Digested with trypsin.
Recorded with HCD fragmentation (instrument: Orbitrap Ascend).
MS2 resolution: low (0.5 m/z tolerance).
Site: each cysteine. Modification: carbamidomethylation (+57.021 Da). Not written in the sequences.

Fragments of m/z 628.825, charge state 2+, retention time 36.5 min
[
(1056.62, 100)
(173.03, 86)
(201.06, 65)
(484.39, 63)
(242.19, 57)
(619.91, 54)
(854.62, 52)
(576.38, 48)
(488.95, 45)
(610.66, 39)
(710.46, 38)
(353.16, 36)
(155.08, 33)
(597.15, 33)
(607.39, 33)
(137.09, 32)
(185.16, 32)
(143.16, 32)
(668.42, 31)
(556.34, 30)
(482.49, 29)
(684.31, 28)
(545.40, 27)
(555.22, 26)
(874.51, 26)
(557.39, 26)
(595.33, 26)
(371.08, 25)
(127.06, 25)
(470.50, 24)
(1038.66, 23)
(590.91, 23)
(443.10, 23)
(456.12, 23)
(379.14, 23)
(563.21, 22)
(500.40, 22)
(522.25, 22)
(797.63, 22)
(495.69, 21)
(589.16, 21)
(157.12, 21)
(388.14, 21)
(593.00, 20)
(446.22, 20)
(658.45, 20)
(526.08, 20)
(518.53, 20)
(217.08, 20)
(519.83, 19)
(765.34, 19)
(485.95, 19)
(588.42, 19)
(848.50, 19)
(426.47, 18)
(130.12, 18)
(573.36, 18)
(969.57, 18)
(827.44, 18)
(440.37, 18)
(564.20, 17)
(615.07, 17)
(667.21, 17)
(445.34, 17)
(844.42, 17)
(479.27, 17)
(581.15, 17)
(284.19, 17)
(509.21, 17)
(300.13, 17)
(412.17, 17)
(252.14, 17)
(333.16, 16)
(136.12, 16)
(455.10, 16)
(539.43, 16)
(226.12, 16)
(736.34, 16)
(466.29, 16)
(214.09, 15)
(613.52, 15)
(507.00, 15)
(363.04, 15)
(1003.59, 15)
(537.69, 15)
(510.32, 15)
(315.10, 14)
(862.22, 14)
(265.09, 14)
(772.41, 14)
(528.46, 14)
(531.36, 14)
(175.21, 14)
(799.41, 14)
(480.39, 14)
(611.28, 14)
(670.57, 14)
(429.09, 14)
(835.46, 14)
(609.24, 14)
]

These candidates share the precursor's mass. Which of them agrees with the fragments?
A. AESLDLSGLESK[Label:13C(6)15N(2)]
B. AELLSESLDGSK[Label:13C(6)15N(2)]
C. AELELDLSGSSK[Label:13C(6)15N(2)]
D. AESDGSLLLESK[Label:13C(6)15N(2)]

Option: D; peptide: AESDGSLLLESK[Label:13C(6)15N(2)].

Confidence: high
Fragment ions:
155.08: y1
242.19: y2
371.08: y3
484.39: y4
597.15: y5
710.46: y6
797.63: y7
854.62: y8
969.57: y9
1056.62: y10
201.06: b2
137.09: y1-H2O
173.03: a2
619.91: p-H2O++